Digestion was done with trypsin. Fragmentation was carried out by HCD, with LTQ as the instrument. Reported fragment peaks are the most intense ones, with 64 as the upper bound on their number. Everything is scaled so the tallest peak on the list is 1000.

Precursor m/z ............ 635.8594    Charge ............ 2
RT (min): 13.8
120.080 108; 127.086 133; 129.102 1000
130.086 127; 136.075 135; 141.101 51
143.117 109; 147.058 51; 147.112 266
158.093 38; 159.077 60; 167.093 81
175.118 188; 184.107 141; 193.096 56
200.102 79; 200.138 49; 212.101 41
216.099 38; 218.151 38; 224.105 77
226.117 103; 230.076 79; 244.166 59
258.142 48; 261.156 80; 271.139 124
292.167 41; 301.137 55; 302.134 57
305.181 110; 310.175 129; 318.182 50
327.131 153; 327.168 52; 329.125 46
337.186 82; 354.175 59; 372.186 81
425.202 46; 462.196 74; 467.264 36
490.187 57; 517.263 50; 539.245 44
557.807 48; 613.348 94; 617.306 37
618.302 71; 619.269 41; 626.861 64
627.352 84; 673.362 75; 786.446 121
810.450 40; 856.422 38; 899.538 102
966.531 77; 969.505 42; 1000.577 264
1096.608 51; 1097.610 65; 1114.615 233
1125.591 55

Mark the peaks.
| m/z | ion |
|---|---|
| 129.10 | a(1) |
| 130.09 | y(1)-NH3 |
| 147.11 | y(1) |
| 159.08 | int GT |
| 216.10 | int NT |
| 271.14 | b(2) |
| 305.18 | y(3) |
| 337.19 | y(6)^2 |
| 354.18 | b(3)-H2O |
| 372.19 | b(3) |
| 467.26 | b(4)-H2O |
| 517.26 | y(5) |
| 557.81 | y(10)^2 |
| 626.86 | precursor-H2O^2 |
| 627.35 | precursor-NH3^2 |
| 673.36 | y(6) |
| 786.45 | y(7) |
| 899.54 | y(8) |
| 966.53 | b(8) |
| 1000.58 | y(9) |
| 1096.61 | y(10)-H2O |
| 1097.61 | y(10)-H2O M+1 |
| 1114.62 | y(10) |

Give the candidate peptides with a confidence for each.
(cam)-VNTLIRPDGTK, 85%

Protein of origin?
Large ribosomal subunit protein uL23z (RPL23AA, Q8LD46), residues 122 to 132; the same sequence is also encoded elsewhere (other genes: 4).